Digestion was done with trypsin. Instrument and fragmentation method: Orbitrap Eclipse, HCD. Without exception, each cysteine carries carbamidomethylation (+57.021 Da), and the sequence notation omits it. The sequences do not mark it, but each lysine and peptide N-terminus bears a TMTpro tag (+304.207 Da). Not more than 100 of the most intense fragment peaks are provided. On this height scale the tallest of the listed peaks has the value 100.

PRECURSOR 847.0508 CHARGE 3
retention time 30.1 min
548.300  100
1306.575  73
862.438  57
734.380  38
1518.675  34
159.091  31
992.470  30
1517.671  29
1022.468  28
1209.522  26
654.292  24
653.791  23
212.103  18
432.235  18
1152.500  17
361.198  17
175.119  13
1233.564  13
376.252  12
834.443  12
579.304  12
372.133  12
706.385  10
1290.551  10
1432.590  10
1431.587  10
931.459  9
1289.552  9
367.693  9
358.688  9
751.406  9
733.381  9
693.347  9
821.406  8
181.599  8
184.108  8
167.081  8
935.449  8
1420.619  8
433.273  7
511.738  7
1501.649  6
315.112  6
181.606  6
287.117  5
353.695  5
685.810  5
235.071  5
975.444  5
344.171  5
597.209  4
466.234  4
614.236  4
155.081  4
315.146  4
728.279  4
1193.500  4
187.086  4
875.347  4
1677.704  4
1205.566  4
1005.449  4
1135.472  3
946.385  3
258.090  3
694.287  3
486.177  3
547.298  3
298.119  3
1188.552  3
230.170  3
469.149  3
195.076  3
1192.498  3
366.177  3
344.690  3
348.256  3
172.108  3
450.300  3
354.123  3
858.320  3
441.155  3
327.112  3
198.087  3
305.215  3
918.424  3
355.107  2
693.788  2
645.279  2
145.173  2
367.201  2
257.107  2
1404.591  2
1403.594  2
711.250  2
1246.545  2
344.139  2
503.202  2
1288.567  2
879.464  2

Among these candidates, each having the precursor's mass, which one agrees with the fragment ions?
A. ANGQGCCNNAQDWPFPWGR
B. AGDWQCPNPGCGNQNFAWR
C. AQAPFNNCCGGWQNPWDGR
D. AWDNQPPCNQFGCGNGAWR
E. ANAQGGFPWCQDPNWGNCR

Answer: B

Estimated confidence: 99%
Identified fragments:
175.12 y1
361.20 y2
432.24 y3
579.30 y4
693.35 y5
821.41 y6
935.45 y7
992.47 y8
1152.50 y9
1209.52 y10
1306.58 y11
653.79 y11²⁺
1420.62 y12
1517.67 y13
1677.70 y14
376.25 b1
433.27 b2
548.30 b3
734.38 b4
862.44 b5
1022.47 b6
1233.56 b8
344.17 y2-NH3
918.42 y7-NH3
975.44 y8-NH3
1135.47 y9-NH3
1192.50 y10-NH3
1289.55 y11-NH3
645.28 y11-NH3²⁺
1403.59 y12-NH3
1005.45 b6-NH3
348.26 a1
706.39 a4
834.44 a5
1205.57 a8
155.08 internal PG
184.11 internal PN-CO
212.10 internal PN
258.09 internal CP
315.11 internal PGC
315.15 internal WQ
366.18 internal PNPG
372.13 internal CPN
486.18 internal PGCGN
614.24 internal PGCGNQ
159.09 imm. W
305.22 whole tag
654.29 y11²⁺ isotope
1193.50 y10-NH3 isotope
1290.55 y11-NH3 isotope
1404.59 y12-NH3 isotope
1518.68 y13 isotope